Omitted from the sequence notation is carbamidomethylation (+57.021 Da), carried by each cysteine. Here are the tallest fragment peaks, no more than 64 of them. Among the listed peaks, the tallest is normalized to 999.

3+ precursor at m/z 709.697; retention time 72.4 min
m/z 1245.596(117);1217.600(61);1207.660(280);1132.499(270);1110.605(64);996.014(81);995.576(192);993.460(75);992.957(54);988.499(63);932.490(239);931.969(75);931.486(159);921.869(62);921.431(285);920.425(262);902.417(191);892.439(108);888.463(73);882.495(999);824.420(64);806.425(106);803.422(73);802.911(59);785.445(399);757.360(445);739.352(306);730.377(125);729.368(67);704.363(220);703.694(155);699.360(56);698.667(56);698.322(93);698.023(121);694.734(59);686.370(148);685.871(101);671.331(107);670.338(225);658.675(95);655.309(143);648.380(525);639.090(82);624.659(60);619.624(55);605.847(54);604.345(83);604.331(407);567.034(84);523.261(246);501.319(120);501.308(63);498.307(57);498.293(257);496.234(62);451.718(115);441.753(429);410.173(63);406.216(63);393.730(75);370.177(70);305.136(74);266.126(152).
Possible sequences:
- HQSGLFSYPDLPHFNVIR - 99%
Chemical formula: C99H143N27O26
Monoisotopic mass: 2126.0698 Da
Explained intensity: 71%
Cleavages seen: 12 of 17
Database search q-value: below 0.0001
Neutral mass: 2126.069 Da
Peak annotations:
- b2, 266.126
- b7-H2O++, 370.177
- b4, 410.173
- y7++, 441.753
- b8-H2O++, 451.718
- y8++, 498.293
- y4, 501.319
- b5, 523.261
- y10++, 604.331
- y5, 648.380
- b6, 670.338
- y11++, 685.871
- y11++ 13C, 686.370
- prec-H2O+++, 703.694
- y12++, 729.368
- b7-H2O, 739.352
- b7, 757.360
- y6, 785.445
- y13++, 802.911
- y7, 882.495
- b8-H2O, 902.417
- b8, 920.425
- b8 13C, 921.431
- y16++, 931.486
- y8, 995.576
- y9, 1110.605
- b10, 1132.499
- y10, 1207.660
- a11, 1217.600
- b11, 1245.596

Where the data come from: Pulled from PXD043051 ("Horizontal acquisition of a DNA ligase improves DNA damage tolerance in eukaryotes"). Organism: Adineta vaga. The sample: material: whole animal soluble protein extract. Protease for the digest: trypsin. The peptides were measured on timsTOF Pro.